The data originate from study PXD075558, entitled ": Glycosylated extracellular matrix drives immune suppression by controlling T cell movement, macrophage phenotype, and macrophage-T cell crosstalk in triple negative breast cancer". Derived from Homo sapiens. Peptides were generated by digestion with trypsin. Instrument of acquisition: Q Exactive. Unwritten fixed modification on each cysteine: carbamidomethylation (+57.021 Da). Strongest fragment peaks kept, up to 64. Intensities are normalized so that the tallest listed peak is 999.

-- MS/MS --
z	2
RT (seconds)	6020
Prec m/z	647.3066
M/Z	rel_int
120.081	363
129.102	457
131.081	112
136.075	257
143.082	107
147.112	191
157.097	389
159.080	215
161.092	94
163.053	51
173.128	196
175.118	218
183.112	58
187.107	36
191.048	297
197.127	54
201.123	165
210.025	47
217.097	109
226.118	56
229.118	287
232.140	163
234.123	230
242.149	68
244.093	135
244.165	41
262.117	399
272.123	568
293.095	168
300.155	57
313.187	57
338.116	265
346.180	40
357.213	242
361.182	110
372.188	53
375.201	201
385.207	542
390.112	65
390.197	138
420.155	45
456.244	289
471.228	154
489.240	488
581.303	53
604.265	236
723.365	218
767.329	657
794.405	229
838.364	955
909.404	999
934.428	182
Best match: [Carbamyl]-LDLAAYDQEGR
Match probability: 90%
Also possible: none
Theoretical neutral mass: 1292.5997 Da; Mass error: -0.8 ppm; Intensity explained: 63%; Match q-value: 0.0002; Protein: Nuclear pore membrane glycoprotein 210 (NUP210, Q8TEM1); Stretches of unproven order: none
Annotation: 129.102: a1; 136.075: immonium Y; 143.082: internal-AA; 157.097: b1; 175.118: y1; 201.123: internal-DL-CO; 229.118: internal-DL; 232.140: y2; 244.093: internal-DQ; 272.123: b2; 300.155: internal-DLA; 357.213: a3; 361.182: y3; 385.207: b3; 456.244: b4; 471.228: y4-H2O; 489.240: y4; 604.265: y5; 767.329: y6; 838.364: y7; 909.404: y8